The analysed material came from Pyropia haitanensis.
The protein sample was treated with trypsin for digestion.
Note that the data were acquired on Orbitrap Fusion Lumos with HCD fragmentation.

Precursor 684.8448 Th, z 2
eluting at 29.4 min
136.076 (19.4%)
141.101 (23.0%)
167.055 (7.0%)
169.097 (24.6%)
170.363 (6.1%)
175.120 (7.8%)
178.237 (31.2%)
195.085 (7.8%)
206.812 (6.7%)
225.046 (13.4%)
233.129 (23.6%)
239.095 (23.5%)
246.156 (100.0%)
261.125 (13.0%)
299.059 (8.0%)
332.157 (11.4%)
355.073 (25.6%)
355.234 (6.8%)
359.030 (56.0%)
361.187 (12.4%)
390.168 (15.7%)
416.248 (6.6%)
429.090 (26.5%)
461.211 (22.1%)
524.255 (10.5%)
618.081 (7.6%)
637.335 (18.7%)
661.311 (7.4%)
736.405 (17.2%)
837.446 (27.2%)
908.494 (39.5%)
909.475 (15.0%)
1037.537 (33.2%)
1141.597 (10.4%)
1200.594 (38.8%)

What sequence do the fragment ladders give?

The precursor ion (m/z 684.8448, charge 2+) has a neutral mass of 1367.675 Da.

We read the y series from the C-terminus, starting from water plus a proton (19.018):
y1 175.120: +156.102 = R
y2 246.156: +71.036 = A
y3 361.187: +115.031 = a mass that would fit D
y4 524.255: +163.068 = Y
y5 637.335: +113.080 = L/I
y6 736.405: +99.070 = V
y7 837.446: +101.041 = T
y8 908.494: +71.048 = A
y9 1037.537: +129.043 = E
y10 1200.594: +163.057 = Y
MH+ - last y ion: 168.09 = a gap that could be A + P

b-ion series, N-terminus onward, starting at 1.007 (a proton):
b2 169.097: +168.090 = a gap that could be A + P
b3 332.157: +163.060 = Y
b4 461.211: +129.054 = E

These singly charged ions give only part of the sequence: {168.090}YEATVLY{115.031}AR. Read L as L or I.

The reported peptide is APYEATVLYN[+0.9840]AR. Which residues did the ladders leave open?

AP accounts for the 168.090 gap (calc. 168.090).
N[+0.9840] accounts for the 115.031 gap (calc. 115.027).
Whole peptide: calculated 1367.672 Da, measured 1367.675.

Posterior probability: 99%
Fragment ions:
m/z 136.076: immonium Y
m/z 141.101: a2
m/z 169.097: b2
m/z 175.120: y1
m/z 233.129: internal-PY-CO
m/z 246.156: y2
m/z 261.125: internal-PY
m/z 332.157: b3
m/z 361.187: y3
m/z 390.168: internal-PYE
m/z 461.211: b4
m/z 524.255: y4
m/z 637.335: y5
m/z 736.405: y6
m/z 837.446: y7
m/z 908.494: y8
m/z 1037.537: y9
m/z 1200.594: y10